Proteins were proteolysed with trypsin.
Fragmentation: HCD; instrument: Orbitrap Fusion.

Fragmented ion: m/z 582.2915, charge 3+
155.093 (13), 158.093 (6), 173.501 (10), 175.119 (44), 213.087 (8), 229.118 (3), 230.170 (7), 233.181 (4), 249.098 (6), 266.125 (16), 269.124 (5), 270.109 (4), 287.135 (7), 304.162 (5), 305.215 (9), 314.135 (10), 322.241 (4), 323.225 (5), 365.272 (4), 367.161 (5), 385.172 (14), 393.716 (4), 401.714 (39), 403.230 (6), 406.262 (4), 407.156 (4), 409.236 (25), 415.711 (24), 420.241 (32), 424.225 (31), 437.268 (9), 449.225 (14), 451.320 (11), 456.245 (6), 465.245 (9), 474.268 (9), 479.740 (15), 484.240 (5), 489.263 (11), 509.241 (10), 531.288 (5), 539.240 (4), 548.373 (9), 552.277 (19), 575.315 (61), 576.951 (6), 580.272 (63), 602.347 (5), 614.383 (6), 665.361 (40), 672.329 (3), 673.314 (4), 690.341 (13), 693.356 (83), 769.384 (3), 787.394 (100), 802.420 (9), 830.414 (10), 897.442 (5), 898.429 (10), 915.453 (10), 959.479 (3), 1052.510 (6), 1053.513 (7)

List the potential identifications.
[+304.2071]-DC[+57.0215]LHQPDTAVER
Chance of being right: 99%

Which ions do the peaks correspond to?
175.119 = y1; 304.162 = y2; 403.230 = y3; 474.268 = y4; 575.315 = y5; 690.341 = y6; 787.394 = y7; 915.453 = y8; 1052.510 = y9; 420.241 = b1; 580.272 = b2; 693.356 = b3; 830.414 = b4; 415.711 = b4^2+; 479.740 = b5^2+; 158.093 = y1-17; 287.135 = y2-17; 672.329 = y6-18; 673.314 = y6-17; 769.384 = y7-18; 897.442 = y8-18; 898.429 = y8-17; 449.225 = y8-18^2+; 552.277 = a2; 665.361 = a3; 802.420 = a4; 213.087 = int PD; 229.118 = int VE; 266.125 = int HQ; 314.135 = int PDT; 385.172 = int PDTA; 484.240 = int PDTAV; 539.240 = int C[+57.0215]LHQ; 305.215 = whole tag; 1053.513 = y9 13C

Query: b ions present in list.
b1, b2, b3, b4 and b5.

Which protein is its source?
Double C2-like domain-containing protein alpha (Doc2a, P70611), residues 374 to 385.

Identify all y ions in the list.
y1, y2, y3, y4, y5, y6, y7, y8 and y9.

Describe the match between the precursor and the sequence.
Taking 582.2918 as the calculated m/z, the error equals -0.5 ppm.